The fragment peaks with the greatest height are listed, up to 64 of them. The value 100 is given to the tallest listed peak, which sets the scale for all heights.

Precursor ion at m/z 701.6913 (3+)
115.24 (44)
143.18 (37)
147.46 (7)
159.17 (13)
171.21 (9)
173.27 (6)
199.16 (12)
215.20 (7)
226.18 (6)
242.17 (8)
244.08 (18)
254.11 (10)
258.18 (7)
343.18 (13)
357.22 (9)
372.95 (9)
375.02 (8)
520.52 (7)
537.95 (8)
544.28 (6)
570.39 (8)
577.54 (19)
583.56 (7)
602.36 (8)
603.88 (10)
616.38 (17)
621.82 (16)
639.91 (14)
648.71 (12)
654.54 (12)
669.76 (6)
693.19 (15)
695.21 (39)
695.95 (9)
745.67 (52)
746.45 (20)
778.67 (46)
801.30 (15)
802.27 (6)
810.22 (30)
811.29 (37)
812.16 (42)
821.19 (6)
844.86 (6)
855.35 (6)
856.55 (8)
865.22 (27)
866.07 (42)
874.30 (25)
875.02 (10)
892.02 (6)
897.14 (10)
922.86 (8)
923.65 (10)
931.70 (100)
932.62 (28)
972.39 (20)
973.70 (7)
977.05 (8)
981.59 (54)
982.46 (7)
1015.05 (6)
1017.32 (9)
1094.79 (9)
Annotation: 115.24 (a1), 143.18 (b1), 242.17 (b2), 357.22 (b3), 372.95 (y6^2), 375.02 (y3), 544.28 (y9^2), 616.38 (y5), 654.54 (y17^3), 695.21 (y12^2), 695.95 (prec-18^3), 745.67 (y13^2), 810.22 (y14^2), 865.22 (b15^2 or y15-18^2), 874.30 (y15^2), 931.70 (y16^2)
Peptide call: (carb)-VVDQETGEDLTEKLKAER
Confidence: leaning

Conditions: Species: Methylorubrum extorquens PA1. Sample conditions: strain: PA1; material: bacterial cells. The proteins underwent trypsin digestion. Precursors were fragmented using HCD; instrument: Orbitrap Fusion. Fragments were measured at unit resolution, so match them within 0.5 m/z.